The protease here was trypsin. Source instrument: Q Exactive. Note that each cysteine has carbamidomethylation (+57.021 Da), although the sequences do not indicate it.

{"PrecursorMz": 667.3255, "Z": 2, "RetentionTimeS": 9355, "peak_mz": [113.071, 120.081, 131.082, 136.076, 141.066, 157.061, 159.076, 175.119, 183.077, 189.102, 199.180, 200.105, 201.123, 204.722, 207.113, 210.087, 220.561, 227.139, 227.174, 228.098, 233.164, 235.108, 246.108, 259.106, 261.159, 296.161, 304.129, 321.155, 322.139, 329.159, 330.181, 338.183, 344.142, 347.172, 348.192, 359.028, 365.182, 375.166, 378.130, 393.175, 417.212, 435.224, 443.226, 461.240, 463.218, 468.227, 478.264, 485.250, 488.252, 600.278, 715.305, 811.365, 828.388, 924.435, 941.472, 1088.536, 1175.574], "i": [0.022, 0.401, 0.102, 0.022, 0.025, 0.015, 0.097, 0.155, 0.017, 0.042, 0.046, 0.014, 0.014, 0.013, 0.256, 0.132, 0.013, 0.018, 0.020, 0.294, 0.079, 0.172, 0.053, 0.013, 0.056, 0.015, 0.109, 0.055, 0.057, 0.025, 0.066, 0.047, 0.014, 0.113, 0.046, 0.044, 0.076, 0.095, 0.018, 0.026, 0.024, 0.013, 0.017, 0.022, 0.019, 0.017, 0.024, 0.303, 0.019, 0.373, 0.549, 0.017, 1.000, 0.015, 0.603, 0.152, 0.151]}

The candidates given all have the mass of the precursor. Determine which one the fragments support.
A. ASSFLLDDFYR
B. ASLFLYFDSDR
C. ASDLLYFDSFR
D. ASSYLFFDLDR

Candidate A, ASSFLLDDFYR. b and y ion matches: 12 for A, 3 for B, 3 for C and 5 for D.

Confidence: 0.99
Explained peaks: 175.119 is y1+; 338.183 is y2+; 485.250 is y3+; 600.278 is y4+; 715.305 is y5+; 828.388 is y6+; 941.472 is y7+; 1088.536 is y8+; 1175.574 is y9+; 159.076 is b2+; 246.108 is b3+; 393.175 is b4+; 321.155 is y2-NH3+; 468.227 is y3-NH3+; 811.365 is y6-NH3+; 141.066 is b2-H2O+; 228.098 is b3-H2O+; 375.166 is b4-H2O+; 488.252 is b5-H2O+; 131.082 is a2+; 365.182 is a4+; 199.180 is int LL-CO; 207.113 is int SF-CO; 227.174 is int LL; 233.164 is int FL-CO; 235.108 is int SF; 261.159 is int FL; 304.129 is int SSF-H2O; 322.139 is int SSF; 330.181 is int SFL-H2O; 344.142 is int LDD; 348.192 is int SFL; 378.130 is int DDF; 435.224 is int SSFL; 120.081 is F immonium; 136.076 is Y immonium